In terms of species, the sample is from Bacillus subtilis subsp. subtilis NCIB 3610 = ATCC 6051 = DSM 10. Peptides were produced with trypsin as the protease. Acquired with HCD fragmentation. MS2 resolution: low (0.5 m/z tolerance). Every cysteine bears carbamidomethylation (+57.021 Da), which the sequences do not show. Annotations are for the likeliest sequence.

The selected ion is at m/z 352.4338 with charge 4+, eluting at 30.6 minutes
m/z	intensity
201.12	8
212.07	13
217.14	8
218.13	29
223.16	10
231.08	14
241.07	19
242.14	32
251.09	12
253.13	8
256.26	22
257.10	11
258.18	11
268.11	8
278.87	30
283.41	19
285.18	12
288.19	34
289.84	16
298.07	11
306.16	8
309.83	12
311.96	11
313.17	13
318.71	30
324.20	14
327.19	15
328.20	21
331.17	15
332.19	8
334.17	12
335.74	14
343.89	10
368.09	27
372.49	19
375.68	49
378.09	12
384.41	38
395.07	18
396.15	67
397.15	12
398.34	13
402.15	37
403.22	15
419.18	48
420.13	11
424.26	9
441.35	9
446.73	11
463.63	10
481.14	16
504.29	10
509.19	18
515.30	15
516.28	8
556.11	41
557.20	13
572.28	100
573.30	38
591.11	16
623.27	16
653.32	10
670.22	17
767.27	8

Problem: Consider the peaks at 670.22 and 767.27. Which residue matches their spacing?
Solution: The spacing of 97.05 matches proline (P), whose residue mass is 97.05.

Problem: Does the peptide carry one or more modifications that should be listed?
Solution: No reportable modification.

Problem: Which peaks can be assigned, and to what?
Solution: 288.19 = y2, 419.18 = y3, 556.11 = y4, 670.22 = y5, 335.74 = y5(2+), 767.27 = y6, 384.41 = y6(2+), 441.35 = y7(2+), 201.12 = y3-18(2+), 395.07 = b3-18, 509.19 = b4-17, 420.13 = y3 M+1, 557.20 = y4 M+1

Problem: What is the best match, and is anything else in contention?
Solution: QFHINPNHMLR
Confidence in the match: near certain

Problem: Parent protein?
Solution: Alkaline phosphatase synthesis sensor protein PhoR (phoR, P23545), residues 266 to 276.

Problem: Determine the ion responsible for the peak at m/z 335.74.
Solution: m/z 335.74, ion y5(2+), the last 5 residues (NHMLR), charge 2+.